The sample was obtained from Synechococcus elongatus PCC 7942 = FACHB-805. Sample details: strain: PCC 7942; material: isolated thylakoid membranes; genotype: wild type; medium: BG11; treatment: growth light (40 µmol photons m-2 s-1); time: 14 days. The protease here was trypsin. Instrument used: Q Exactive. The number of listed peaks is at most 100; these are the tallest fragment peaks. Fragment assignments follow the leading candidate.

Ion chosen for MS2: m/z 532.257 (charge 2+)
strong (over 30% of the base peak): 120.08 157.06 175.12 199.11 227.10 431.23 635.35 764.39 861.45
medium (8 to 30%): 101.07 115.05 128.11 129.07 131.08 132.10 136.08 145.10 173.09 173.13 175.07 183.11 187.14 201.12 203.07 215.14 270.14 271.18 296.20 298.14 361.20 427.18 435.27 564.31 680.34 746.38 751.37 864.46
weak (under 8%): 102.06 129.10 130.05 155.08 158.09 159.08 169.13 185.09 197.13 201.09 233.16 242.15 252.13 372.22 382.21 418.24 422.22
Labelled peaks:
immonium E 102.06
immonium F 120.08
y1-NH3 158.09
internal-EA-CO 173.09
a2 175.07
y1 175.12
internal-PE-CO 199.11
internal-EA 201.09
b2 203.07
internal-PE 227.10
y2-NH3 271.18
internal-PEA 298.14
y3-NH3 418.24
y7-H2O++ 422.22
internal-PEAE 427.18
y7++ 431.23
y3 435.27
y4 564.31
y5 635.35
y6-H2O 746.38
y6 764.39
y7 861.45
Shortlist:
1. SDPEAEFLR, 0.99
Modifications: none
Chemical formula: C46H70N12O17
Calculated monoisotopic mass: 1062.4982 Da
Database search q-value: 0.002
From protein: Putative OxPP cycle protein OpcA (opcA, Q54709)
Position in protein: 237-245
Organism: Synechococcus elongatus
Measured neutral mass: 1062.499 Da
Specificity: one end was not made by the enzyme